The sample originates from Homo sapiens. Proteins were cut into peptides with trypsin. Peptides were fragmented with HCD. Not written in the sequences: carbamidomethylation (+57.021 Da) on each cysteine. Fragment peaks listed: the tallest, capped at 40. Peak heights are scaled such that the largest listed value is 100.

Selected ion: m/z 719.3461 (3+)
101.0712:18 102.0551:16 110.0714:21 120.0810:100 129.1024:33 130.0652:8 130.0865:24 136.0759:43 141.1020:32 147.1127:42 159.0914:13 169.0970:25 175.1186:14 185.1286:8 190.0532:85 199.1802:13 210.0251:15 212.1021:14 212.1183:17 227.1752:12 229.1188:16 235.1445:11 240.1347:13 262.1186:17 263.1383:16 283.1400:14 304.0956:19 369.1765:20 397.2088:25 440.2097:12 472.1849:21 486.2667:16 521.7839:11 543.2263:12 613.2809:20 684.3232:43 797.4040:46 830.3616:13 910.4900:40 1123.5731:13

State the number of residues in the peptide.
It contains 19 residues.

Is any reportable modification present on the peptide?
Yes, the peptide carries acetylation on the N-terminus and oxidation on M1.

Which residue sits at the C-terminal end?
Lysine (K).

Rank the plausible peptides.
(ac)-M(ox)NPAAEAEFNILLATDSYK (0.99)

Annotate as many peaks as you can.
102.0551  Imm-E
120.0810  Imm-F
129.1024  y(1)-H2O
130.0865  y(1)-NH3
136.0759  Imm-Y
141.1020  PA-CO internal
147.1127  y(1)
169.0970  PA internal
185.1286  LA internal
190.0532  b(1)
199.1802  IL-CO internal
212.1021  NP internal
227.1752  IL internal
240.1347  PAA internal
262.1186  FN internal
283.1400  NPA internal
304.0956  b(2)
369.1765  PAAE internal
397.2088  y(3)
472.1849  b(4)
543.2263  b(5)
613.2809  y(5)
684.3232  y(6)
797.4040  y(7)
910.4900  y(8)

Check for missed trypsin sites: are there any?
Zero.

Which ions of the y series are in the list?
y1, y3, y5, y6, y7 and y8.

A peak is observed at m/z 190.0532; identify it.
The ion at m/z 190.0532 is b(1), corresponding to the first residue (M), charge 1+.